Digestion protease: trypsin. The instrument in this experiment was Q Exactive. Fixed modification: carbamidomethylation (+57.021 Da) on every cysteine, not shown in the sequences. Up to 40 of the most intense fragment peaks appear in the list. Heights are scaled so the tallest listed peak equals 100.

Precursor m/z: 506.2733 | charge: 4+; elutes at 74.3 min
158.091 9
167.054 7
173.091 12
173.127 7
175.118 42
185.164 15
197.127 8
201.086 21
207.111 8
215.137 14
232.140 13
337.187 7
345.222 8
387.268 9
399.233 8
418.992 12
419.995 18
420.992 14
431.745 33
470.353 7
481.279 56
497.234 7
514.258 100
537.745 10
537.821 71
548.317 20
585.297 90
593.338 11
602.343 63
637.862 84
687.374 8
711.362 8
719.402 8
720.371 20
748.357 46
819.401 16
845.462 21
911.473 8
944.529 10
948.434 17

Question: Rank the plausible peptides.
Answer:
1. RLEDAYAELVSARPYLR, 99%

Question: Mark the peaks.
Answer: 514.258 [b4]; 585.297 [b5]; 637.862 [y11++]; 537.821 [y9++]; 602.343 [y10++]; 481.279 [y8++]; 748.357 [b6]; 175.118 [y1]; 431.745 [y7++]; 845.462 [y7-NH3]; 201.086 [internal AE]; 548.317 [y4]; 948.434 [b8]; 819.401 [b7]; 173.091 [internal AE-CO]; 593.338 [y10-H2O++]; 944.529 [y8-NH3]; 158.091 [y1-NH3]; 399.233 [b3]; 497.234 [b4-NH3]

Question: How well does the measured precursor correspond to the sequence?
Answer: theoretical_mz=506.2746; error=-2.6 ppm.

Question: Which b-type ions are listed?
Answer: b3, b4, b5, b6, b7 and b8.

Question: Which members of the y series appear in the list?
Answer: y1, y4, y7, y8, y9, y10 and y11.